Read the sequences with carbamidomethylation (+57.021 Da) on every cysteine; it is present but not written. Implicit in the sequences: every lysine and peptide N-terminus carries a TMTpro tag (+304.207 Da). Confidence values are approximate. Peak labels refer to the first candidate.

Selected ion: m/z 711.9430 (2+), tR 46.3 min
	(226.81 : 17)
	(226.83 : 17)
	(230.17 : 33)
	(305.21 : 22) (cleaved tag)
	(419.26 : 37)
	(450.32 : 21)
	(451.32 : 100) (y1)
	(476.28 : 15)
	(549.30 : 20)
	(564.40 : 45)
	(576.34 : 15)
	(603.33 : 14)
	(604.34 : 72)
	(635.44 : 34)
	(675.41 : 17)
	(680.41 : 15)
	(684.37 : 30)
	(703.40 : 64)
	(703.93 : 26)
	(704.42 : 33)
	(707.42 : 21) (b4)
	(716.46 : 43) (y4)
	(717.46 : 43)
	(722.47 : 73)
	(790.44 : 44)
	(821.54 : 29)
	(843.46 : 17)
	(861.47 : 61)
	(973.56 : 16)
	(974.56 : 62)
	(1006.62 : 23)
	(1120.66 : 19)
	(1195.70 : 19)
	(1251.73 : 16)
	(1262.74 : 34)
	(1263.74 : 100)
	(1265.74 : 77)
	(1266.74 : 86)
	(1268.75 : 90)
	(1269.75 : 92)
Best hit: TTVTPPAK
Assignment confidence: 90%
Bonds covered: 2 of 7
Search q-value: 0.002
Protein: Putative soluble lytic transglycosylase (mltE, Q6MNV6)
Organism: Bdellovibrio bacteriovorus
Likely co-fragmented peptide: NGQVSAIK, charge 2, m/z 712.94; its peaks: b2 476.28, y2 564.40, b3 604.34, y3 635.44, b4 703.40, y4 722.47, b5 790.44, y5 821.54, b6 861.47, b7 974.56, y7 1006.62

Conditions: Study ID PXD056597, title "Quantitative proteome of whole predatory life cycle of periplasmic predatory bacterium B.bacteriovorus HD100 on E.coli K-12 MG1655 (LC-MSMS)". Species sampled: Bdellovibrio bacteriovorus HD100. Conditions of this sample: strain: HD100 and K-12 MG1655; material: cell pellet; genotype: wild type; medium: Ca/HEPES buffer. Peptides were generated by digestion with trypsin. Acquisition was done on Orbitrap Fusion Lumos.